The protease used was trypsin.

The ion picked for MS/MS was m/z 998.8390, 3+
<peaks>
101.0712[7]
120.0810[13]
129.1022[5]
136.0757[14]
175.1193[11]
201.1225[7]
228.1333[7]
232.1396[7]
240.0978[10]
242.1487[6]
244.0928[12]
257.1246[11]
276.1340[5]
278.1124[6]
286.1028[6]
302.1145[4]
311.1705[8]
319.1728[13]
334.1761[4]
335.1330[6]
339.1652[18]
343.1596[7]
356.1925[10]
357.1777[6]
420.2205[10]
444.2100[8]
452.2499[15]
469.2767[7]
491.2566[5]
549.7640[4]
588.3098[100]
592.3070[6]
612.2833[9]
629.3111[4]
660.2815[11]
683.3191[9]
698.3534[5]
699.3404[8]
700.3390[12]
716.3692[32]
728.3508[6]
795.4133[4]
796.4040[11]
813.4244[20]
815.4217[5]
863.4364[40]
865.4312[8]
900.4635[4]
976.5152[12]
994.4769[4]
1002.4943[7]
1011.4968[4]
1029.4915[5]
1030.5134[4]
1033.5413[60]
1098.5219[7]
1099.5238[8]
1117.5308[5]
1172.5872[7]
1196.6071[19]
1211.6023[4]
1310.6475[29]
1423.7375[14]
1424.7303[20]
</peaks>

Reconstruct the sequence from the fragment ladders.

The precursor is at m/z 998.8390, its charge is 3+, and its neutral mass is 2993.495 Da.

y ladder as read from the C-terminus, with water plus a proton (19.018) as the base:
y1 175.1193: +156.1015 = R
y2 232.1396: +57.0203 = G
y3 319.1728: +87.0332 = S
y4 420.2205: +101.0477 = T
y5 491.2566: +71.0361 = A
y6 588.3098: +97.0532 = P
y7 716.3692: +128.0594 = Q
y8 863.4364: +147.0672 = F
y9 976.5152: +113.0788 = L/I
y10 1033.5413: +57.0261 = G
y11 1196.6071: +163.0658 = Y
y12 1310.6475: +114.0404 = N
y13 1423.7375: +113.0900 = L/I
Last y ion to whole peptide (MH+): 1570.76 = a gap that this step does not resolve

Start at 1.007 (a proton) and follow the b series from the N-terminus:
b2 257.1246: +256.1173 = possibly Q + Q
b3 356.1925: +99.0679 = V
b4 469.2767: +113.0842 = L/I
b5 629.3111: +160.0344 = C(+57.02)
b6 700.3390: +71.0279 = A
b7 813.4244: +113.0854 = L/I
b8 900.4635: +87.0391 = S

Between the cleavages of b 900.4635 and y 1423.7375, by the precursor mass: 671.31 = a gap that this step does not resolve

What the steps support is [256.1173]VLC[+57.0215]ALS[671.31]LNYGLFQPATSGR; they leave the rest open. Read L as L or I.

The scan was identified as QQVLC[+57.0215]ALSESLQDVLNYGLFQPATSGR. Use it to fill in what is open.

256.1173: QQ, 256.117 by calculation
671.31: ESLQDV, 671.313 by calculation
Its calculated mass is 2993.492 Da, and the precursor gives 2993.495.

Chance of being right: 0.99
Identified fragments: 101.0712 is a(1) | 120.0810 is Imm-F | 136.0757 is Imm-Y | 175.1193 is y(1) | 201.1225 is internal LS | 228.1333 is internal QV | 232.1396 is y(2) | 240.0978 is b(2)-NH3 | 242.1487 is internal LQ | 244.0928 is internal QD | 257.1246 is b(2) | 276.1340 is internal FQ | 278.1124 is internal NY | 319.1728 is y(3) | 334.1761 is internal YGL | 335.1330 is internal NYG | 339.1652 is b(3)-NH3 | 343.1596 is internal QDV | 356.1925 is b(3) | 357.1777 is internal LQD | 420.2205 is y(4) | 444.2100 is internal SLQD | 452.2499 is b(4)-NH3 | 469.2767 is b(4) | 491.2566 is y(5) | 588.3098 is y(6) | 612.2833 is b(5)-NH3 | 629.3111 is b(5) | 683.3191 is b(6)-NH3 | 698.3534 is y(7)-H2O | 699.3404 is y(7)-NH3 | 700.3390 is b(6) | 716.3692 is y(7) | 795.4133 is b(7)-H2O | 796.4040 is b(7)-NH3 | 813.4244 is b(7) | 863.4364 is y(8) | 900.4635 is b(8) | 976.5152 is y(9) | 1011.4968 is b(9)-H2O | 1033.5413 is y(10) | 1098.5219 is b(10)-H2O | 1099.5238 is b(10)-H2O+i | 1196.6071 is y(11) | 1211.6023 is b(11)-H2O | 1310.6475 is y(12) | 1423.7375 is y(13) | 1424.7303 is y(26)-H2O²⁺